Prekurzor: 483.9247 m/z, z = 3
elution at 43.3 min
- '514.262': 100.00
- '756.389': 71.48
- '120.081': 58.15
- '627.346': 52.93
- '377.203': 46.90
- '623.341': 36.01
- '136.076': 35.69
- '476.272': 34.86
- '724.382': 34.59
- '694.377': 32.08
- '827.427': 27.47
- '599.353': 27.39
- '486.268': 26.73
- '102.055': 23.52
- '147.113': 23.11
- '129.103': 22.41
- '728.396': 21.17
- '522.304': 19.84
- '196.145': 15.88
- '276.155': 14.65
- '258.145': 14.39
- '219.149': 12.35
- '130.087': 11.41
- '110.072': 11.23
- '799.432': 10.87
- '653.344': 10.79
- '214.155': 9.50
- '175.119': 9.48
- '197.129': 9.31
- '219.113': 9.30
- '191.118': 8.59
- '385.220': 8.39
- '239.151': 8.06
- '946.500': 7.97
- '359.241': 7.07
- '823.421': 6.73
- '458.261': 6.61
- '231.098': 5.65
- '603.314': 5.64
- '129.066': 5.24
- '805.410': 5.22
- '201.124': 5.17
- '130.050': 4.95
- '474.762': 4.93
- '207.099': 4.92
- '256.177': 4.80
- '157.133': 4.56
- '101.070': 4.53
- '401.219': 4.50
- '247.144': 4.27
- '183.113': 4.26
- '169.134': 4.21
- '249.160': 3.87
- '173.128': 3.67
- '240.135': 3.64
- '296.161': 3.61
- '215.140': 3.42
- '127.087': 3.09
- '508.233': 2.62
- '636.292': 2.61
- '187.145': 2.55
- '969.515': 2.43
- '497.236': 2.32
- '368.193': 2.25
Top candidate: VREELEAFVTEK
Match confidence: 99%
Modified residues: none
Calculated monoisotopic mass: 1448.7511 Da
Precursor error: +0.8 ppm
Bond coverage: 10 of 11
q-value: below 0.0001
From protein: Uncharacterized protein (FUT82_04485, A0A0B7GW31)
Neutral mass: 1448.752 Da
Residues whose order the peaks leave open: V1-R2
Assignments: imm. E = 102.055, b2-NH3²⁺ = 120.081, y1-H2O = 129.103, y1-NH3 = 130.087, y1 = 147.113, internal VT-CO = 173.128, internal VT-H2O = 183.113, internal AF-CO = 191.118, internal VT = 201.124, internal AF = 219.113, internal FV-CO = 219.149, internal TE = 231.098, b2-NH3 = 239.151, internal FV = 247.144, b2 = 256.177, y2-H2O = 258.145, y2 = 276.155, b3-NH3 = 368.193, y3 = 377.203, b3 = 385.220, y4-H2O = 458.261, y4 = 476.272, a4 = 486.268, b4-NH3 = 497.236, b4 = 514.262, a5 = 599.353, y5 = 623.341, b5 = 627.346, y6 = 694.377, a6 = 728.396, b6 = 756.389, a7 = 799.432, y7-H2O = 805.410, y7 = 823.421, b7 = 827.427
Probably mixed in: QIAMYLAR [z=2] - y1 = 175.119, y3 = 359.241, y4 = 522.304, y5 = 653.344, y6 = 724.382

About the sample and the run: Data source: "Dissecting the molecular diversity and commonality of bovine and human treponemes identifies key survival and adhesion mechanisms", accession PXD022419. Sample conditions: organism: Treponema phagedenis; material: cell pellet. Digestion enzyme: trypsin. The measurements were made on Q Exactive.